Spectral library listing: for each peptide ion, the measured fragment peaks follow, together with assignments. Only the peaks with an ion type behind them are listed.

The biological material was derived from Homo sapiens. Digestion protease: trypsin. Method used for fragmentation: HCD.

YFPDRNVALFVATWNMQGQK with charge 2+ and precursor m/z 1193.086
129.1018	28	y1-H2O
136.0755	13	immonium Y
147.1124	24	y1
257.1605	9	y2-H2O
258.1427	26	y2-NH3
260.1057	13	internal MQ
275.1704	10	y2
283.1427	26	a2
288.1341	9	internal TW
311.1371	10	b2
332.1934	83	y3
442.2402	26	y4-H2O
443.2250	45	y4-NH3
460.2516	46	y4
591.2933	68	y5
612.3117	10	b10^2
653.3412	9	b11-NH3^2
679.3231	14	b5
705.3354	74	y6
891.4145	57	y7
892.4297	45	b7
931.9916	62	y16^2
963.4704	59	b8
992.4703	63	y8
1038.0334	62	y18^2
1038.5308	100	y18^2 isotope
1046.4678	11	y9-NH3
1048.5546	34	a9
1063.4878	92	y9
1076.5490	81	b9
1162.5599	34	y10
1184.5813	82	precursor-NH3^2
1195.6190	11	a10
1223.6215	62	b10
1294.6847	39	a11
1309.6367	39	y11
1322.6865	96	b11
1393.7350	67	b12
1493.7349	12	y13
1494.7650	48	b13
1652.8546	11	a14
1680.8315	30	b14
1794.8741	35	b15
1897.9275	10	a16
1925.9347	28	b16
2053.9868	33	b17
Match probability: 90%

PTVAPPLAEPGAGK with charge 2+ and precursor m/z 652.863
129.1018	7	y1-H2O
130.0860	4	y1-NH3
147.1120	8	y1
169.0968	2	internal AP
171.1120	12	a2
181.0962	21	b2-H2O
199.1067	20	b2
204.1334	3	y2
226.1180	4	internal PGA
270.1800	1	a3
280.1642	26	b3-H2O
298.1747	30	b3
341.2166	11	a4
351.2019	4	b4-H2O
369.2108	20	b4
379.2337	3	internal APPL
420.2342	4	y9^2
429.2433	36	y5
466.2640	4	b5
468.7587	26	y10^2
508.2731	16	internal PPLAE
540.2724	1	y6-H2O
558.2884	4	y6
629.3180	6	y7
742.4114	3	y8
839.4601	15	y9
936.5090	100	y10
1007.5483	14	y11
1106.6168	8	y12
1207.6543	2	y13
Match probability: 99%

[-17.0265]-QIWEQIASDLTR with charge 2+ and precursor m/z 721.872
101.0715	3	immonium Q
102.0554	3	immonium E
159.0919	43	immonium W
175.1190	7	y1
197.1287	3	a2
240.0977	9	internal EQ-H2O
258.1094	10	internal EQ
276.1669	8	y2
288.1344	2	internal WE-CO
316.1293	23	internal WE
383.2086	4	a3
389.2513	9	y3
411.2025	33	b3
426.1767	4	internal WEQ-H2O
443.2427	4	y8-H2O^2
444.1885	17	internal WEQ
504.2779	10	y4
512.2499	3	a4
540.2458	23	b4
557.2742	6	internal IWEQ
591.3104	36	y5
601.2977	4	y10-NH3^2
644.3359	2	y6-H2O
662.3478	100	y6
668.3051	11	b5
775.4324	54	y7
781.3864	8	b6
885.4758	2	y8-H2O
886.4639	9	y8-NH3
903.4907	35	y8
1014.5179	2	y9-H2O
1015.5142	2	y9-NH3
1032.5336	13	y9
Match probability: 99%

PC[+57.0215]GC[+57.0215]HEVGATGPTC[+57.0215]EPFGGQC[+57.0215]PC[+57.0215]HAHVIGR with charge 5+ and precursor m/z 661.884
232.1406	10	y2
238.1193	2	internal TGP-H2O
245.1285	5	internal PF
256.1291	3	internal TGP
290.0804	11	internal C[+57.0215]E
345.2249	10	y3
371.1252	7	b6^2
444.2938	6	y4
449.1713	6	b8^2
484.6888	6	b9^2
487.2326	3	internal PFGGQ
523.7682	11	y9^2
526.2073	5	b10-H2O^2
535.2126	3	b10^2
554.7161	20	b11-H2O^2
563.7237	24	b11^2
564.9329	44	y15^3
581.3501	12	y5
603.7809	8	y10^2
652.3970	9	y6
653.7680	19	b13-H2O^2
696.3255	12	y12^2
724.8348	59	y13^2
733.7799	3	b14-H2O^2
741.2454	9	b6
742.7858	3	b14^2
789.4491	7	y7
798.3787	26	y14^2
807.3104	6	b15^2
807.8099	12	b15^2 isotope
838.3884	6	y15-NH3^2
840.3159	9	b7
846.8953	100	y15^2
902.4151	7	y16-H2O^2
968.3678	14	b9
1046.5281	22	y9
1051.4028	2	b10-H2O
1069.4148	9	b10
1126.4430	12	b11
1206.5583	7	y10
Match probability: 99%

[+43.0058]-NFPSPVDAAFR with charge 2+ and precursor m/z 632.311
120.0807	48	immonium F
130.0614	3	a1
157.0976	12	internal PS-CO
158.0558	59	b1
158.0917	3	y1-NH3
167.0812	3	internal PS-H2O
169.1329	8	internal PV-CO
175.1186	9	y1
185.0917	13	internal PS
197.1274	2	internal PV
217.1325	2	internal FP-CO
245.1283	3	internal FP
305.1236	10	b2
388.2086	35	y7^2
431.7221	3	y8^2
464.2617	22	y4
480.2502	18	y9^2
553.7831	3	y10^2
579.2890	18	y5
678.3509	8	y6
775.4093	54	y7
844.4296	2	y8-H2O
862.4420	31	y8
941.4767	3	y9-H2O
959.4918	100	y9
1106.5734	2	y10
Match probability: 99%